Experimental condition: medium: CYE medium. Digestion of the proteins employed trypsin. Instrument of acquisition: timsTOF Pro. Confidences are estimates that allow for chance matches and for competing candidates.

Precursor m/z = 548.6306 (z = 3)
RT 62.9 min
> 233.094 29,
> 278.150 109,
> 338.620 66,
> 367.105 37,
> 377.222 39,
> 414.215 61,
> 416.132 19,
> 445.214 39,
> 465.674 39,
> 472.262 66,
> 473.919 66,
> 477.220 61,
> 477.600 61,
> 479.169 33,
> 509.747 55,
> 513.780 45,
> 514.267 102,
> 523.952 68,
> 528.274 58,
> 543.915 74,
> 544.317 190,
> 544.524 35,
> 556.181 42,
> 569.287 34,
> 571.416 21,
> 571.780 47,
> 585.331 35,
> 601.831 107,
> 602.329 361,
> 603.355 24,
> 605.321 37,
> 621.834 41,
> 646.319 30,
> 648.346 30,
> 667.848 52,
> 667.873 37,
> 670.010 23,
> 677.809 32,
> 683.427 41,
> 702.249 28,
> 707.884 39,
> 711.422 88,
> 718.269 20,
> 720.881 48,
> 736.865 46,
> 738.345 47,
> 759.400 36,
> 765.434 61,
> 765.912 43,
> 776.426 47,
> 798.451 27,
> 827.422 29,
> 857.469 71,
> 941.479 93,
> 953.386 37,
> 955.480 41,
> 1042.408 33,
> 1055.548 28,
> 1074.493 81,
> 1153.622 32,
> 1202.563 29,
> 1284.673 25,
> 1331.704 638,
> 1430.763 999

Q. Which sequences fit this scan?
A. GGVVEDIRVDNIVMK
Chance of being right: 99%

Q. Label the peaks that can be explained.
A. y(2) (278.15); y(3) (377.22); y(9) 2+ (544.32); b(11)-NH3 2+ (569.29); y(10) 2+ (601.83); y(11) (1331.70); y(12) (1430.76)